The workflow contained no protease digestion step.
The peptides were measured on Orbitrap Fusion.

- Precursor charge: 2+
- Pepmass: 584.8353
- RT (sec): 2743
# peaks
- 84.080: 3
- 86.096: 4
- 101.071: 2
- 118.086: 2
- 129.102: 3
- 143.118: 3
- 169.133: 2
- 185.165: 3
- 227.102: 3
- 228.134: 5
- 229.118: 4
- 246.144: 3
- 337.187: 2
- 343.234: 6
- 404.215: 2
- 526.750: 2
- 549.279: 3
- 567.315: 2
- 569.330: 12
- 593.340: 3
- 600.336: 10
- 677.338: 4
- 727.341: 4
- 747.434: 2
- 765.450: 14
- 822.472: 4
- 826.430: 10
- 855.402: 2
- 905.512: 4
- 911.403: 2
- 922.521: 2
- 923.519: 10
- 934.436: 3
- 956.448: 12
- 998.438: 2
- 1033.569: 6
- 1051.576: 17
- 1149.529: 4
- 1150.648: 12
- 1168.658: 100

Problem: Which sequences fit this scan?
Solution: KTLPEPVGTQV (99%)

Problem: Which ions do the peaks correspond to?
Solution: precursor (1168.658) | b10 (1051.576) | b7 (765.450) | b5 (569.330) | y6 (600.336) | b9 (923.519) | y8 (826.430) | b10-H2O (1033.569) | b3 (343.234) | y2-H2O (228.134) | y2-NH3 (229.118) | b8 (822.472) | b9-H2O (905.512) | Imm-L/I (86.096) | Imm-K-NH3 (84.080) | y2 (246.144) | y4 (404.215) | Imm-Q (101.071) | y1 (118.086) | b7-H2O (747.434)

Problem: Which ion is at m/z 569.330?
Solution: The ion observed at m/z 569.330 is b5. It represents the first 5 residues (KTLPE), charge 1+.